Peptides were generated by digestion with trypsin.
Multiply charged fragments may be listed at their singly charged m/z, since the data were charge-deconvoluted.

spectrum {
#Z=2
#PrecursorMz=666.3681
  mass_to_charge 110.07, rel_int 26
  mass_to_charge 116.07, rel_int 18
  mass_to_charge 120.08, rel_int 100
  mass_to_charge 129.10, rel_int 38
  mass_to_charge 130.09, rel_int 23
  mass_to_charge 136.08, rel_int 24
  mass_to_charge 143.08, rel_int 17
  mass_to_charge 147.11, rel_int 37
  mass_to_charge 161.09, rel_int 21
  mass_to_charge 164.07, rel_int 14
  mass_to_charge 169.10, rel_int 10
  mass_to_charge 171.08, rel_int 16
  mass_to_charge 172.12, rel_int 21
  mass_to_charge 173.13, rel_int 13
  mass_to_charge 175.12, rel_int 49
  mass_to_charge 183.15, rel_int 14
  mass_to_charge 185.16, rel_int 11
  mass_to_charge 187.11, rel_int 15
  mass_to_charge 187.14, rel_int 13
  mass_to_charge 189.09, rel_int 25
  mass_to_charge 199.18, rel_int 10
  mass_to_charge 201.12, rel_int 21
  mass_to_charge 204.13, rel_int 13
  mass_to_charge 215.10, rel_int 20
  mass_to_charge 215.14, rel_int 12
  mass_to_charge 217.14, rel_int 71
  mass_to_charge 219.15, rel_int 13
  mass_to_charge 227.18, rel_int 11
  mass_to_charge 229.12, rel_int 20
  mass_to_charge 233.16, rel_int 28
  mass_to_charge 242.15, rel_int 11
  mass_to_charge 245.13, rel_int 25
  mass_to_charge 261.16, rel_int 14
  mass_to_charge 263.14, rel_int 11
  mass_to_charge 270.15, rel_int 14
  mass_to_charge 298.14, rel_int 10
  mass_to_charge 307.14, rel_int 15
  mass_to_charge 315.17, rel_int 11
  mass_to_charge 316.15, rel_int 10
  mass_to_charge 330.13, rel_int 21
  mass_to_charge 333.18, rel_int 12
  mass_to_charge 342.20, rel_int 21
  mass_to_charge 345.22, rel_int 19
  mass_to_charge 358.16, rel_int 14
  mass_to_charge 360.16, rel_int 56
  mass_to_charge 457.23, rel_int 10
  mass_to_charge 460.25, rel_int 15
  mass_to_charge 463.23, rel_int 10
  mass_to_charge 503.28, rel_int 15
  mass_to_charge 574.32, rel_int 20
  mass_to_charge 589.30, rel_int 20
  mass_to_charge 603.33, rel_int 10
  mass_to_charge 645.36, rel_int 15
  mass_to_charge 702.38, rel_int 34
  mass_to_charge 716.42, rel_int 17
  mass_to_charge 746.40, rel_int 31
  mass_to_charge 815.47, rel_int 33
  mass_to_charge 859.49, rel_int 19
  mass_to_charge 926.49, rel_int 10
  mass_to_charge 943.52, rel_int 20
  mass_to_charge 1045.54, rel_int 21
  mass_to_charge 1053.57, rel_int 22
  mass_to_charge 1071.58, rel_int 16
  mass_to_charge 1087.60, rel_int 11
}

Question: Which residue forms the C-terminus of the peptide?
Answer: It is arginine (R).

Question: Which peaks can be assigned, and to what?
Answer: 175.12: y_1 | 345.22: y_3 | 460.25: y_4 | 589.30: y_5 | 702.38: y_6 | 815.47: y_7 | 943.52: y_8 | 1071.58: y_9 | 261.16: b_2 | 926.49: y_8-NH3 | 1053.57: y_9-H2O | 233.16: a_2 | 358.16: int LED | 457.23: int LEDV | 120.08: imm. F

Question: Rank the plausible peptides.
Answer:
#1 LFQQLLEDVAR | 99%
Probably co-isolated: MLDLLTAAGLEGK, charge 2, m/z 666.37; its peaks: 147.11: y_1 | 204.13: y_2 | 245.13: b_2 | 333.18: y_3 | 360.16: b_3 | 503.28: y_5 | 574.32: y_6 | 645.36: y_7 | 746.40: y_8 | 859.49: y_9 | 1087.60: y_11